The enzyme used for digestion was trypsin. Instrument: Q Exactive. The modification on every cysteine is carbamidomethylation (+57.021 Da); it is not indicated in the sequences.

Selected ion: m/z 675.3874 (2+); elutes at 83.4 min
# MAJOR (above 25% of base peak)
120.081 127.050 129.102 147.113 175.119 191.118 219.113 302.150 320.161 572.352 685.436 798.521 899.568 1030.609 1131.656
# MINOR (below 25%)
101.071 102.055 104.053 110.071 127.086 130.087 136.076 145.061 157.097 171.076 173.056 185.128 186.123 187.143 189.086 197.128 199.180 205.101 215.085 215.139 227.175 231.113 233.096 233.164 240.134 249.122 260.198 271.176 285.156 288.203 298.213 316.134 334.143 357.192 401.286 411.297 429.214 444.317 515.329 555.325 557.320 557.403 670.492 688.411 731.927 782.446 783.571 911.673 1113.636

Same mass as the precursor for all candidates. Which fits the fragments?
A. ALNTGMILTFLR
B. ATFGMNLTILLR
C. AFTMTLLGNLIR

C. Ion matches (b and y): 3 for A, 5 for B and 12 for C.

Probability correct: 99%
Annotation: 175.119 y1, 288.203 y2, 401.286 y3, 515.329 y4, 572.352 y5, 685.436 y6, 798.521 y7, 899.568 y8, 1030.609 y9, 1131.656 y10, 219.113 b2, 320.161 b3, 271.176 y2-17, 555.325 y5-17, 1113.636 y10-18, 302.150 b3-18, 191.118 a2, 187.143 int(TL-28), 197.128 int(TL-18), 199.180 int(LL-28), 205.101 int(TM-28), 215.085 int(TM-18), 215.139 int(TL), 227.175 int(LL), 231.113 int(FT-18), 233.096 int(TM), 249.122 int(FT), 285.156 int(LGN), 316.134 int(TMT-18), 334.143 int(TMT), 104.053 immonium M, 120.081 immonium F